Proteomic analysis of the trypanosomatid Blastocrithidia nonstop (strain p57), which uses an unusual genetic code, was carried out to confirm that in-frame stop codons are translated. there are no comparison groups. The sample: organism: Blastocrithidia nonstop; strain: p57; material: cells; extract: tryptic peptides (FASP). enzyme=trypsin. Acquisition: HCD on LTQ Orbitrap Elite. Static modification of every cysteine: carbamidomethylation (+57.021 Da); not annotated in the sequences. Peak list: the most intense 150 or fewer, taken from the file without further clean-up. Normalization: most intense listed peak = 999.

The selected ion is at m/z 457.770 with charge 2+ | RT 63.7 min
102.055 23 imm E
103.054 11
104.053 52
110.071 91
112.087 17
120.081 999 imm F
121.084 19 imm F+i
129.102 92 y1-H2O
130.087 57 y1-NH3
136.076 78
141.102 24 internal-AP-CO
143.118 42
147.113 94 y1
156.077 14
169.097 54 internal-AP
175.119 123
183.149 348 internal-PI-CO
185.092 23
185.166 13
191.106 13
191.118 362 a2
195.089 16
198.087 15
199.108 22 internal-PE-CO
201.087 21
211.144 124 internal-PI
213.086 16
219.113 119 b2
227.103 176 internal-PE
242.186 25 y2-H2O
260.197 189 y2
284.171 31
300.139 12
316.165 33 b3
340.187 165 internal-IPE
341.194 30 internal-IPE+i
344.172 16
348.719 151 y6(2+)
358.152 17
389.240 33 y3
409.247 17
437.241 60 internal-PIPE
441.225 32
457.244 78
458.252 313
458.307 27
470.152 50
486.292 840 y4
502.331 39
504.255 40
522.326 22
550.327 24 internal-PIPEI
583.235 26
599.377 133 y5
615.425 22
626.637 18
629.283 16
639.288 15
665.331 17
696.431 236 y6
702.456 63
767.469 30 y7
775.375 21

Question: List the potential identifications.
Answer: FAPIPEIK
Estimated probability: 99%

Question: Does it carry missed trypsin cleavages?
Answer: None.

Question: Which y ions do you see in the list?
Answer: y1, y2, y3, y4, y5, y6 and y7.